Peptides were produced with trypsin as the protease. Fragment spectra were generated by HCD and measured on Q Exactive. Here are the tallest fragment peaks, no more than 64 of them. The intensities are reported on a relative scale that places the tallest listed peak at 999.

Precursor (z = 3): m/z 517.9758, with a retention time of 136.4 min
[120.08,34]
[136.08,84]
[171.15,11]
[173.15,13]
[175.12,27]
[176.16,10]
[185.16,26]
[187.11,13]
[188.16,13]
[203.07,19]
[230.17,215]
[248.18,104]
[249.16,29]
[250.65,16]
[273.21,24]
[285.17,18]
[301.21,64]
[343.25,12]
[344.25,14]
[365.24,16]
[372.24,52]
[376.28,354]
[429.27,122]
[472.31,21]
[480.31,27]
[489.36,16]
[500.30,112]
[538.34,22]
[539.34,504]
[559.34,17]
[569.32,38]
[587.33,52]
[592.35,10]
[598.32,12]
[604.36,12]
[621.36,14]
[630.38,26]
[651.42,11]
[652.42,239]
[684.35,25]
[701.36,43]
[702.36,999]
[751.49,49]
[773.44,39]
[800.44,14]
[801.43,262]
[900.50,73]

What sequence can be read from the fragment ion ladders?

The precursor's neutral mass is 1550.906 Da, given m/z 517.9758 and charge 3+.

The y ladder begins at 19.018 (water plus a proton) and is read from the C-terminus:
y1 376.28: +357.26 = K(+229.16)
y2 539.34: +163.06 = Y
y3 652.42: +113.08 = L/I
y4 751.49: +99.07 = V
MH+ minus the last y ion: 800.42 = a gap (residues unknown)

b ladder as read from the N-terminus, with a proton (1.007) as the base:
b1 301.21: +300.20 = A with the terminal +229.16
b2 372.24: +71.03 = A
b3 429.27: +57.03 = G
b4 500.30: +71.03 = A
b5 587.33: +87.03 = S
b6 702.36: +115.03 = D
b7 801.43: +99.07 = V
b8 900.50: +99.07 = V
(MH+ - H2O) less the final b ion: 633.40 = a gap (residues unknown)

Spectrum assigned to [TMT6plex]-AAGASDVVLYK[TMT6plex] (calc. 1550.907 Da). The masses do not tell L from I, so that choice is not read from the ladders.

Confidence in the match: very high
Annotated peaks: 136.08 -> imm Y | 203.07 -> internal-SD | 230.17 -> whole tag | 273.21 -> a1 | 301.21 -> b1 | 344.25 -> a2 | 372.24 -> b2 | 376.28 -> y1 | 429.27 -> b3 | 472.31 -> a4 | 500.30 -> b4 | 539.34 -> y2 | 559.34 -> a5 | 569.32 -> b5-H2O | 587.33 -> b5 | 652.42 -> y3 | 684.35 -> b6-H2O | 702.36 -> b6 | 751.49 -> y4 | 773.44 -> a7 | 801.43 -> b7 | 900.50 -> b8